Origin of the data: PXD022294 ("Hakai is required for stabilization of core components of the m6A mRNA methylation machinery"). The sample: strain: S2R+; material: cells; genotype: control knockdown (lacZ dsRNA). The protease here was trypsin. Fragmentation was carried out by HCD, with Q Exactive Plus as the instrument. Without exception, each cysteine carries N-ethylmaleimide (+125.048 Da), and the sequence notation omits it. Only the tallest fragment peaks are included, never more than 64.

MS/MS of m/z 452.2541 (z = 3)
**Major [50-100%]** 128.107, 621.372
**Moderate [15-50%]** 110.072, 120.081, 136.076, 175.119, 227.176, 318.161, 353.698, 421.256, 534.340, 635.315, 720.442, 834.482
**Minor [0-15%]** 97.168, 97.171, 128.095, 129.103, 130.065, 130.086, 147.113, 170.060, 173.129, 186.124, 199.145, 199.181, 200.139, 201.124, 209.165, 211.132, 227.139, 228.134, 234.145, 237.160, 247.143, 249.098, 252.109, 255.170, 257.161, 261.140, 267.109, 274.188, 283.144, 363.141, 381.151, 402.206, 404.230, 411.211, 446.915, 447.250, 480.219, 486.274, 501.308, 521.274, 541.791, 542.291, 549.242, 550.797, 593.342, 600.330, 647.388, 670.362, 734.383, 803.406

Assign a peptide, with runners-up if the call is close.
[Acetyl]-LVEHNVSIFVR
Estimated confidence: fairly confident, 85%
Not ruled out: none in contention

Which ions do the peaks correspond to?
m/z 110.072: H immonium
m/z 120.081: F immonium
m/z 128.107: a1
m/z 173.129: internal SI-CO
m/z 175.119: y1
m/z 201.124: internal SI
m/z 211.132: y3^2
m/z 227.176: a2
m/z 237.160: b2-H2O
m/z 247.143: internal FV
m/z 249.098: internal EH-H2O
m/z 252.109: internal HN
m/z 255.170: b2
m/z 257.161: y2-NH3
m/z 261.140: b4^2
m/z 267.109: internal EH
m/z 274.188: y2
m/z 318.161: b5^2
m/z 363.141: internal EHN-H2O
m/z 381.151: internal EHN
m/z 402.206: b7-H2O^2
m/z 404.230: y3-NH3
m/z 411.211: b7^2
m/z 421.256: y3
m/z 480.219: internal VEHN
m/z 486.274: y8^2
m/z 521.274: b4
m/z 534.340: y4
m/z 541.791: y9-H2O^2
m/z 542.291: y9-H2O^2 iso1
m/z 550.797: y9^2
m/z 600.330: y10^2
m/z 621.372: y5
m/z 635.315: b5
m/z 720.442: y6
m/z 734.383: b6
m/z 803.406: b7-H2O
m/z 834.482: y7

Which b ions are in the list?
b2, b4, b5, b6 and b7.

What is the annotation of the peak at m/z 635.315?
mz=635.315; ion=b5; description=the first 5 residues (LVEHN), charge 1+